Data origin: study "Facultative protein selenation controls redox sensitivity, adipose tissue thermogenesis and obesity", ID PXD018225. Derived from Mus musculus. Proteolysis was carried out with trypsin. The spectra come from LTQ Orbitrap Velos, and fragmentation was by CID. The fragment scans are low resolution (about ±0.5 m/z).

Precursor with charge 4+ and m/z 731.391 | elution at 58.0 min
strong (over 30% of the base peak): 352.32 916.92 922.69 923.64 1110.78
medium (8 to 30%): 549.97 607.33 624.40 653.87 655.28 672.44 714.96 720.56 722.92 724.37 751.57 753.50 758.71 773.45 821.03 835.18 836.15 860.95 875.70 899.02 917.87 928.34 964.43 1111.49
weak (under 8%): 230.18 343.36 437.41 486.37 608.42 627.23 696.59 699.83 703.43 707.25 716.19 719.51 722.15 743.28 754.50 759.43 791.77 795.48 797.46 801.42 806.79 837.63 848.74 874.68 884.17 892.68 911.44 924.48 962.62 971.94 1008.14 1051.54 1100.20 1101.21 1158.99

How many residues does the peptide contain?
A total of 20 residues.

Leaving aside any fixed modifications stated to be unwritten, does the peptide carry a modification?
Yes - a TMT 6/10/11-plex tag on the N-terminus and a TMT 6/10/11-plex tag on K8.

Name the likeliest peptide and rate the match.
(tmt)-IYTPMEYK(tmt)GELASYDMQLRR (99%)

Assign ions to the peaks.
y5^2+ = 352.32, b3 = 607.33, b3 13C = 608.42, y14^3+ = 653.87, y5 = 703.43, y6-NH3 = 801.42, b10^2+ = 836.15, y19^3+ = 860.95, b11^2+ = 892.68, b19^3+ = 916.92, b12^2+ = 928.34, b6 = 964.43, y8-NH3 = 1051.54, b15^2+ = 1110.78